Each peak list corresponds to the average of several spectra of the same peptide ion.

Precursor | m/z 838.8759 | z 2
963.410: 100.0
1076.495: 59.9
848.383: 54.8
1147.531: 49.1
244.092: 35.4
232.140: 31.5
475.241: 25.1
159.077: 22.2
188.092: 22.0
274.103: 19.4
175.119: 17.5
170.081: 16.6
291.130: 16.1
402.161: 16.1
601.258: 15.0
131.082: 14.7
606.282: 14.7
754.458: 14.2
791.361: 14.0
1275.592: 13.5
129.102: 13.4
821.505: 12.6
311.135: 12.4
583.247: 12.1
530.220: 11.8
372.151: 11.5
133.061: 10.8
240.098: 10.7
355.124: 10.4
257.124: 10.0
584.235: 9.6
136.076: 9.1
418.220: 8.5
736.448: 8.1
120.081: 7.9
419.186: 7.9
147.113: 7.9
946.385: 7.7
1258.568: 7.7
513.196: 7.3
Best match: SADQQALN[+0.9840]GGQMGWGR
Estimated confidence: confident
Alternatives: n/a
PTMs: deamidation on N8
Monoisotopic mass: 1675.7373 Da
Explained intensity: 77%
Bond coverage: 13 of 15
Protein: Chaperone SurA (surA, P0ABZ6)
Residues: 220-235
Fragment matches: 131.082 [a2]; 159.077 [b2]; 175.119 [y1]; 232.140 [y2]; 244.092 [int(DQ)]; 257.124 [int(QQ)]; 274.103 [b3]; 372.151 [int(DQQ)]; 402.161 [b4]; 418.220 [y3]; 475.241 [y4]; 513.196 [b5-NH3]; 530.220 [b5]; 583.247 [b6-H2O]; 584.235 [b6-NH3]; 601.258 [b6]; 606.282 [y5]; 791.361 [y7]; 848.383 [y8]; 946.385 [y9-NH3]; 963.410 [y9]; 1076.495 [y10]; 1147.531 [y11]; 1258.568 [y12-NH3]; 1275.592 [y12]

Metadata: Derived from Escherichia coli. The spectra were recorded with HCD fragmentation.